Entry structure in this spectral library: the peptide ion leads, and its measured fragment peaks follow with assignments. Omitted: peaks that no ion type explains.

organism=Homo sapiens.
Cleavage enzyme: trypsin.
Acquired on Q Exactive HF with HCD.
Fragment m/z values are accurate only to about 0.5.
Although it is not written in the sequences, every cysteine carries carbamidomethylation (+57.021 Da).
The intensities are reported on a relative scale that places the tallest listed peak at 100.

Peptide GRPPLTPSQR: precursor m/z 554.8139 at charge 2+
157.1, Intensität 6 (y1-H2O)
175.1, Intensität 24 (y1)
197.1, Intensität 71 (b2-NH3)
214.1, Intensität 51 (b2)
285.2, Intensität 9 (y2-H2O)
391.1, Intensität 9 (b4-NH3)
448.3, Intensität 57 (y8 2+)
470.2, Intensität 8 (y4-NH3)
487.2, Intensität 8 (y4)
526.3, Intensität 15 (y9 2+)
545.9, Intensität 13 (prec-H2O 2+)
588.3, Intensität 9 (y5)
622.4, Intensität 20 (b6)
798.4, Intensität 18 (y7)
806.5, Intensität 7 (b8)
877.5, Intensität 7 (y8-H2O)
878.5, Intensität 15 (y8-NH3)
895.5, Intensität 100 (y8)
896.5, Intensität 31 (y8 isotope)
How sure: very strong

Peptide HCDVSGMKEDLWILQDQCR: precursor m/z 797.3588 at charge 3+
159.2, Intensität 43 (imm(W))
175.1, Intensität 79 (y1)
298.1, Intensität 49 (b2)
387.2, Intensität 26 (b10 3+)
413.2, Intensität 33 (b3)
463.1, Intensität 66 (y3)
656.3, Intensität 34 (b6)
706.3, Intensität 68 (y5)
787.2, Intensität 40 (b7)
819.4, Intensität 100 (y6)
932.6, Intensität 57 (y7)
933.5, Intensität 31 (y7 isotope)
1118.5, Intensität 42 (y8)
1119.5, Intensität 30 (y8 isotope)
How sure: very strong